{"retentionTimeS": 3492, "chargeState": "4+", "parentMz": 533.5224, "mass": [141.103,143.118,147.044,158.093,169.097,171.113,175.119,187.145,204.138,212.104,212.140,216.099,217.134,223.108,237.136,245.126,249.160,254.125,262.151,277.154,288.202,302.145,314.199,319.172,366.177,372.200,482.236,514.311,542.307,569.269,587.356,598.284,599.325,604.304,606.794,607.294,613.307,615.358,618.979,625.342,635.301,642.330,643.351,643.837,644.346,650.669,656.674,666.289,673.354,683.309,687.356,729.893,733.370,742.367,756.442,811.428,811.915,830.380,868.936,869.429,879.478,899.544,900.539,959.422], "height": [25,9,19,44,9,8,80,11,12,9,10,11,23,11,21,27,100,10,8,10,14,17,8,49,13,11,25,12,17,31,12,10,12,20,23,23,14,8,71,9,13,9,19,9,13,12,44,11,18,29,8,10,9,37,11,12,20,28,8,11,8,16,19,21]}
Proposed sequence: YLTNRGLTPREFNSYGSR - very high, 99%
Modifications: none | Calculated monoisotopic mass: 2130.0606 Da | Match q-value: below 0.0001 | Protein's organism: Equus caballus | Neutral mass: 2130.060 Da | Order taken from the database: T3-R5, G6-T8, P9-R10
Assignments:
- a2, 249.160
- y1, 175.119
- y16+++, 618.979
- y3, 319.172
- y1-NH3, 158.093
- y17+++, 656.674
- y13++, 742.367
- y5, 569.269
- y6, 683.309
- y7, 830.380
- y2-NH3, 245.126
- y4, 482.236
- y10++ iso1, 607.294
- y10++, 606.794
- y8, 959.422
- y3-NH3, 302.145
- internal TNR, 372.200
- internal TN, 216.099
- y6-NH3, 666.289
- y10-NH3++, 598.284
- b2, 277.154
- y13-H2O++, 733.370
- internal GL-CO, 143.118
- b6-H2O, 687.356
- y2, 262.151
- internal GL, 171.113

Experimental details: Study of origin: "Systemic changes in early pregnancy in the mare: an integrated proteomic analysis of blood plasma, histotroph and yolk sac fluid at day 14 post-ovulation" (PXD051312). Sample: Equus caballus. The enzyme used for digestion was trypsin. Fragmentation type: HCD.